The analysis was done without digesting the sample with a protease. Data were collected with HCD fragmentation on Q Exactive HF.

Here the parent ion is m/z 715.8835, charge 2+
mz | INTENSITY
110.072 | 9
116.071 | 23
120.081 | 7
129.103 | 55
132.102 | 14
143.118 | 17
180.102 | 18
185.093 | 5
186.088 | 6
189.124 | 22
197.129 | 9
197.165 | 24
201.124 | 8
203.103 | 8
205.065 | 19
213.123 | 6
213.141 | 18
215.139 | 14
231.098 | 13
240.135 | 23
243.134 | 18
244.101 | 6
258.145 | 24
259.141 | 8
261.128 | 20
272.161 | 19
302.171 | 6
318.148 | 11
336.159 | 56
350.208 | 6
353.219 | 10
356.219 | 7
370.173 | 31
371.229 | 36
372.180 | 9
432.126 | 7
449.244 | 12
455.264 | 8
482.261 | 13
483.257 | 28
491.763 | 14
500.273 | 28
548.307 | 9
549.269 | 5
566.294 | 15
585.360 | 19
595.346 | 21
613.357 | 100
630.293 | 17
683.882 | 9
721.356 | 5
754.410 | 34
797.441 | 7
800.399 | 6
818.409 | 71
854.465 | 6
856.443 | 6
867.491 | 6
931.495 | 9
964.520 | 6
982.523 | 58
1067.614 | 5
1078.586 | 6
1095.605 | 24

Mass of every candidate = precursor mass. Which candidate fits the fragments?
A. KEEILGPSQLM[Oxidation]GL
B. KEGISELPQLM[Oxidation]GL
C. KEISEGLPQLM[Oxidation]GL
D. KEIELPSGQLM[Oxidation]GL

KEIELPSGQLM[Oxidation]GL, choice D. Ion matches (b and y): 14 for A, 10 for B, 11 for C and 17 for D.

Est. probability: 0.99
Ion assignments: 613.36 b5, 818.41 y8, 982.52 b9, 336.16 y3, 371.23 b3, 754.41 y8-CH4SO, 370.17 int(PSGQ), 500.27 b4, 483.26 int(PSGQL), 1095.61 b10, 258.15 b2, 240.14 b2-H2O, 189.12 y2, 595.35 b5-H2O, 261.13 int(LM[Oxidation]), 205.07 int(M[Oxidation]G), 272.16 y3-CH4SO, 585.36 a5, 243.13 int(EI), 630.29 int(PSGQLM[Oxidation]), 132.10 y1, 491.76 b9++, 215.14 int(EI-CO), 482.26 b4-H2O, 449.24 y4, 318.15 y3-H2O, 353.22 b3-H2O, 683.88 precursor-CH4SO++, 548.31 b10++, 931.50 y9, 372.18 int(EIE), 356.22 int(IEL), 797.44 b7, 186.09 int(GQ), 867.49 y9-CH4SO, 854.47 b8, 1078.59 b10-NH3, 800.40 y8-H2O, 964.52 b9-H2O, 185.09 int(PS), 721.36 y7, 1067.61 a10